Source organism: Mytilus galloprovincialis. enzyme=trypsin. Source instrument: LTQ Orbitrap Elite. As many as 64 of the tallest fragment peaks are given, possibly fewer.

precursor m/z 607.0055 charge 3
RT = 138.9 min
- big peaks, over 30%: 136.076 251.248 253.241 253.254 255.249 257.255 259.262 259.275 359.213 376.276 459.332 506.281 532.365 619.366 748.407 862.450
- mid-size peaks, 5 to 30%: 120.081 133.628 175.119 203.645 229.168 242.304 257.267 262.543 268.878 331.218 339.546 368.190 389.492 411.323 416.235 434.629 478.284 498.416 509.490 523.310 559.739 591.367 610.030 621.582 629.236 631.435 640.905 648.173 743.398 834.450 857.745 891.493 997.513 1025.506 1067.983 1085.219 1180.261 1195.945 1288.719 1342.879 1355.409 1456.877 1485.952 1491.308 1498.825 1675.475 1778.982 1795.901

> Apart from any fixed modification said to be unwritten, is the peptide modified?
Yes, the peptide is modified: a TMT 6/10/11-plex tag on the N-terminus and a TMT 6/10/11-plex tag on K11.

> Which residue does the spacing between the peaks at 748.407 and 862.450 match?
Spacing 114.043 -> asparagine (N), residue mass 114.043.

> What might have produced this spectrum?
{"(+229.16)-EFIENYYVGVK(+229.16)": "firm"}

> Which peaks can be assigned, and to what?
376.276 → y1
532.365 → y3
631.435 → y4
359.213 → b1
506.281 → b2
619.366 → b3
748.407 → b4
862.450 → b5
1025.506 → b6
331.218 → a1
478.284 → a2
591.367 → a3
834.450 → a5
997.513 → a6
120.081 → imm(F)
136.076 → imm(Y)